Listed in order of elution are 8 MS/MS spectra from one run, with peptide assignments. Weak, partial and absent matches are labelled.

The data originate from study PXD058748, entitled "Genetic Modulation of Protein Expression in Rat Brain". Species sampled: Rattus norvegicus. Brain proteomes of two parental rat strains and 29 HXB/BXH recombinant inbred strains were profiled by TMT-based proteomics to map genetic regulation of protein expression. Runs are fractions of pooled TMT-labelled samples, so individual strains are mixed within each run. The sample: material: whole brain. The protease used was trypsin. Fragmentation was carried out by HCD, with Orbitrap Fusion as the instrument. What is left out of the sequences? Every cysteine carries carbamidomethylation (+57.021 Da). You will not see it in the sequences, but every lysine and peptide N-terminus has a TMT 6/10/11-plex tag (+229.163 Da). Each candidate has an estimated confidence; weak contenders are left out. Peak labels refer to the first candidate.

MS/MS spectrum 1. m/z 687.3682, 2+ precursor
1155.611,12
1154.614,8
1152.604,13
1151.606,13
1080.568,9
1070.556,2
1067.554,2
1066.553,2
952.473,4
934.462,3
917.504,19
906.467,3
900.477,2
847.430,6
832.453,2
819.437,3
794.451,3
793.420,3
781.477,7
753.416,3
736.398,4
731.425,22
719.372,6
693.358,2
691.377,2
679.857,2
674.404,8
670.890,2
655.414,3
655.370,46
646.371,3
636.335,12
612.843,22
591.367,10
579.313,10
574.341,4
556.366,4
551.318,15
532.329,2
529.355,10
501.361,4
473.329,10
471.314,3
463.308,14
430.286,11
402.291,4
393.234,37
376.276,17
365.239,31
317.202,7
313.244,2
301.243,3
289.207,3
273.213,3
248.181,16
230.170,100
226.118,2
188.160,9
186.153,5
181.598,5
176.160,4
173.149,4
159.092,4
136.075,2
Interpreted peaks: 230.170 (intact tag), 655.370 (precursor-CH4SO 2+), 393.234 (b1), 365.239 (a1), 731.425 (y5-CH4SO), 917.504 (y6-CH4SO), 376.276 (y1), 551.318 (a2), 463.308 (y2), 636.335 (b3), 591.367 (y3), 579.313 (b2), 674.404 (y4-CH4SO), 847.430 (b5-CH4SO), 719.372 (b4-CH4SO), 574.341 (y3-NH3), 159.092 (Imm-W), 934.462 (b6-CH4SO), 136.075 (Imm-Y)
Potential peptides:
  YWGM[Oxidation]QSK (0.98)

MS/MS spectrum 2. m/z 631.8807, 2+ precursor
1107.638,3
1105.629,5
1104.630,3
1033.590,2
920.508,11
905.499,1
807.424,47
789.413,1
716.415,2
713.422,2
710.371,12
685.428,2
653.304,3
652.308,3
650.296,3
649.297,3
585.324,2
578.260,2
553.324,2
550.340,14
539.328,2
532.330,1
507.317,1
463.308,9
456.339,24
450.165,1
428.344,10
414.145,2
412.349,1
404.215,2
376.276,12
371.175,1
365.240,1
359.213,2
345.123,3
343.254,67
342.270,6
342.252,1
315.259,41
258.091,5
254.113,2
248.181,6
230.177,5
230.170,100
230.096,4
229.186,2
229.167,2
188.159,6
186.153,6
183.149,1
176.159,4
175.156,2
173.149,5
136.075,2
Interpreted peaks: 230.170 (intact tag), 343.254 (b1), 807.424 (y5), 315.259 (a1), 456.339 (b2), 550.340 (y3), 710.371 (y4), 376.276 (y1), 920.508 (y6), 428.344 (a2), 463.308 (y2), 258.091 (int(PC)), 230.096 (int(PC-CO)), 345.123 (int(PCS)), 685.428 (a4), 713.422 (b4), 404.215 (y5 2+), 789.413 (y5-H2O), 532.330 (y3-H2O), 371.175 (int(LPC))
Potential peptides:
  LLPCSSK (0.99)

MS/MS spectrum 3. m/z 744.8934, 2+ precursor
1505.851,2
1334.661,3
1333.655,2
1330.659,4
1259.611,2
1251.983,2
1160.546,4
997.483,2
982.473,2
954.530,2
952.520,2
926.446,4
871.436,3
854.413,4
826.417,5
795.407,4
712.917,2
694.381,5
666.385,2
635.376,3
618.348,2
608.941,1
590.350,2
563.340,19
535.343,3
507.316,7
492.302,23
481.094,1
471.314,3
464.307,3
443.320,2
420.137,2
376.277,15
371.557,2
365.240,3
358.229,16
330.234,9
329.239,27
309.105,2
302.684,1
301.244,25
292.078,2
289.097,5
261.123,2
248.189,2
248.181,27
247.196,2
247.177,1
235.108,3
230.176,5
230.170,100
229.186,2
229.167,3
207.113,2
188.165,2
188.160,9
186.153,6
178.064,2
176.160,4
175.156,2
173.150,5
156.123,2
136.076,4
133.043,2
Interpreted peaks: 230.170 (intact tag), 329.239 (b1), 301.244 (a1), 492.302 (b2), 563.340 (b3), 376.277 (y1), 507.316 (y2), 694.381 (b4), 826.417 (a5), 136.076 (Imm-Y), 795.407 (y4), 854.413 (b5), 1160.546 (y7), 926.446 (y5), 535.343 (a3), 464.307 (a2), 635.376 (y3), 982.473 (b6), 618.348 (y3-NH3), 666.385 (a4), 997.483 (y6), 420.137 (int(MCQ)), 133.043 (Imm-C(cam))
Potential peptides:
  VYAMCQMK (0.99)

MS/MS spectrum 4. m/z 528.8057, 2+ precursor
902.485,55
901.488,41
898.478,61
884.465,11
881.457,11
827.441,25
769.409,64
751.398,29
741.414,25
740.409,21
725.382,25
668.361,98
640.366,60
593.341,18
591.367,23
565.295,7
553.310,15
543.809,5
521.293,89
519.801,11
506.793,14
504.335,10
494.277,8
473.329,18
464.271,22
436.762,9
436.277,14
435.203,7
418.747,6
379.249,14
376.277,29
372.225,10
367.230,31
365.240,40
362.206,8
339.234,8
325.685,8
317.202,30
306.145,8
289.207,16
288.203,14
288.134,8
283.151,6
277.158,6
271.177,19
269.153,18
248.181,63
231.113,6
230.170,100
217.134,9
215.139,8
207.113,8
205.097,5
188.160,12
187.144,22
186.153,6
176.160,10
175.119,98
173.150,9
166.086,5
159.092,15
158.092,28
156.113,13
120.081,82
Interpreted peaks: 230.170 (intact tag), 175.119 (y1), 668.361 (b4), 521.293 (b3), 120.081 (Imm-F), 769.409 (b5), 640.366 (a4), 317.202 (b1), 751.398 (b5-H2O), 158.092 (y1-NH3), 741.414 (a5), 187.144 (int(TL-CO)), 464.271 (b2), 740.409 (y6), 271.177 (y2-NH3), 593.341 (y5), 289.207 (a1), 288.203 (y2), 436.277 (a2), 519.801 (precursor-H2O 2+), 372.225 (y3-NH3), 306.145 (int(GFT)), 288.134 (int(GFT-H2O)), 362.206 (int(FTL)), 215.139 (int(TL)), 205.097 (int(FG))
Potential peptides:
  SFGFTLR (0.99)

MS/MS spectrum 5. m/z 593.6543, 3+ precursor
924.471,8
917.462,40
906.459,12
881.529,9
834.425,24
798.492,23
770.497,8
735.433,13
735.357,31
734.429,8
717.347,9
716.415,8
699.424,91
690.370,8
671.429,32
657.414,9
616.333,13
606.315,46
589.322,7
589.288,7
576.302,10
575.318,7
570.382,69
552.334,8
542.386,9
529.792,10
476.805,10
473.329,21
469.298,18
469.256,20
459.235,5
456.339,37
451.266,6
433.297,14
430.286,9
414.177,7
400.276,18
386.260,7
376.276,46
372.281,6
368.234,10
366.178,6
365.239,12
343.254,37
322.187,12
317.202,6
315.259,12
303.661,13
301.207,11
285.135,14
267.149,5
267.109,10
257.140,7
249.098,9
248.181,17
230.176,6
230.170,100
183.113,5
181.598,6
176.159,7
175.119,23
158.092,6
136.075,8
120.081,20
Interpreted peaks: 230.170 (intact tag), 699.424 (b4), 570.382 (b3), 606.315 (y4), 917.462 (y7-CH4SO), 456.339 (b2), 343.254 (b1), 671.429 (a4), 735.357 (y5), 834.425 (y6), 175.119 (y1), 798.492 (b5), 120.081 (Imm-F), 469.256 (y3), 285.135 (int(HF)), 303.661 (y4 2+), 315.259 (a1), 322.187 (y2), 267.109 (int(EH)), 542.386 (a3), 249.098 (int(EH-H2O)), 881.529 (b6-CH4SO), 717.347 (y5-H2O), 770.497 (a5), 257.140 (int(HF-CO)), 589.288 (y4-NH3), 414.177 (int(EHF)), 366.178 (int(VEH)), 158.092 (y1-NH3)
Potential peptides:
  LLNEVM[Oxidation]VEHFFR (0.99)

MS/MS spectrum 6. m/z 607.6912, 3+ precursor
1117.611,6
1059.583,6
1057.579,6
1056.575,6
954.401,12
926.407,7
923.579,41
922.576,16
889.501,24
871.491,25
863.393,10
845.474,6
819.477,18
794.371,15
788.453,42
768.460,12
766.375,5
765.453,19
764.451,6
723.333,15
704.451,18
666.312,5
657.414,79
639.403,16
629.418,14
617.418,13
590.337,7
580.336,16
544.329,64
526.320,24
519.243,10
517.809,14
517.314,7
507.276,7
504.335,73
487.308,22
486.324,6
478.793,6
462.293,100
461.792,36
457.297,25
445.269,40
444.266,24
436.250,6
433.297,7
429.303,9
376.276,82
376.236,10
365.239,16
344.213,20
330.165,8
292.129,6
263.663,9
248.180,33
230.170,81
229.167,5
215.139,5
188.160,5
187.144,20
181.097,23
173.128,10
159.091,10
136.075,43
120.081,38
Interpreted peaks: 376.276 (y1), 230.170 (intact tag), 657.414 (b4), 504.335 (y2), 544.329 (b3), 788.453 (b5), 871.491 (b6-H2O), 457.297 (b2), 889.501 (b6), 526.320 (b3-H2O), 487.308 (y2-NH3), 344.213 (b1), 187.144 (int(TL-CO)), 819.477 (y5), 704.451 (y4), 639.403 (b4-H2O), 629.418 (a4), 617.418 (y3), 429.303 (a2), 330.165 (int(TLD)), 486.324 (y2-H2O), 1117.611 (b8), 215.139 (int(TL))
Potential peptides:
  NISLMTLDSLQK (0.99)

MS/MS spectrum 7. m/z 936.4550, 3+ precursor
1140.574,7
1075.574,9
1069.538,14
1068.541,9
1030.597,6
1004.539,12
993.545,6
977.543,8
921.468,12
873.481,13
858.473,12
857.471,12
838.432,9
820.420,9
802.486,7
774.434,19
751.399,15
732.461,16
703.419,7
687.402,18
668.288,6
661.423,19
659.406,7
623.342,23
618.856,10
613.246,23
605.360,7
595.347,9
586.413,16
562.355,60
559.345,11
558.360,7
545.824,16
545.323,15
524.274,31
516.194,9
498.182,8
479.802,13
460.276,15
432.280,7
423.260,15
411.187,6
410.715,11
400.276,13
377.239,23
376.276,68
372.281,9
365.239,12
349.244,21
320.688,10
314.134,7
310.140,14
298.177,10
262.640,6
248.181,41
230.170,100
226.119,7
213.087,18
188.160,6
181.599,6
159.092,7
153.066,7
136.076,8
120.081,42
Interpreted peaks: 230.170 (intact tag), 376.276 (y1), 562.355 (y2), 120.081 (Imm-F), 524.274 (b2), 377.239 (b1), 623.342 (b3), 613.246 (int(PPDTSD)), 349.244 (a1), 661.423 (y3), 774.434 (b5-CH4SO), 687.402 (b4-CH4SO), 732.461 (y4), 545.323 (y2-NH3), 751.399 (b4), 460.276 (b2-CH4SO), 310.140 (int(PPD)), 921.468 (b6-CH4SO), 559.345 (b3-CH4SO), 838.432 (b5), 1068.541 (b7-CH4SO), 516.194 (int(PDTSD)), 595.347 (a3), 820.420 (b5-H2O), 159.092 (Imm-W), 314.134 (int(PDT)), 411.187 (int(PPDT))
Potential peptides:
  FM[Oxidation]VQSM[Oxidation]FAPPDTSDMEAVWK (0.60)
  FM[Oxidation]VQSMFAPPDTSDM[Oxidation]EAVWK (0.30)

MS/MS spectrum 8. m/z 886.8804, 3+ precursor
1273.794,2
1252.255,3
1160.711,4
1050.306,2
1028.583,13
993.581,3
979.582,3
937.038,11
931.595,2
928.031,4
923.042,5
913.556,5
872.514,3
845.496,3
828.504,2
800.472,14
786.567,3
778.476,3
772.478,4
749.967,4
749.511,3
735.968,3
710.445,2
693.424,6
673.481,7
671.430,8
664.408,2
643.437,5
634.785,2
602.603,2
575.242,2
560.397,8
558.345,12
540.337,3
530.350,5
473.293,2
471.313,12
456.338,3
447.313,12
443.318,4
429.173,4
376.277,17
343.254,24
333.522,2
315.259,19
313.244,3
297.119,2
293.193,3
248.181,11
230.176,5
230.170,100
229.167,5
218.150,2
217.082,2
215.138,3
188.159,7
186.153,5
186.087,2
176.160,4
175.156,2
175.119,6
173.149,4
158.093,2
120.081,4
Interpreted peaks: 230.170 (intact tag), 343.254 (b1), 315.259 (a1), 376.277 (y1), 800.472 (b5), 1028.583 (b7), 447.313 (y2), 471.313 (b2), 558.345 (b3), 937.038 (b13 2+), 671.430 (b4), 560.397 (y3), 673.481 (y4), 693.424 (b8 2+), 913.556 (b6), 643.437 (a4), 530.350 (a3), 928.031 (b13-H2O 2+), 772.478 (a5), 749.967 (b9 2+), 1160.711 (y9), 443.318 (a2), 993.581 (b14 2+), 786.567 (y5), 778.476 (b10 2+), 540.337 (b3-H2O), 872.514 (b12 2+), 1273.794 (y10), 473.293 (int(DK)), 217.082 (int(SE))
Potential peptides:
  IQSLELDKLGTSELLLAK (0.99)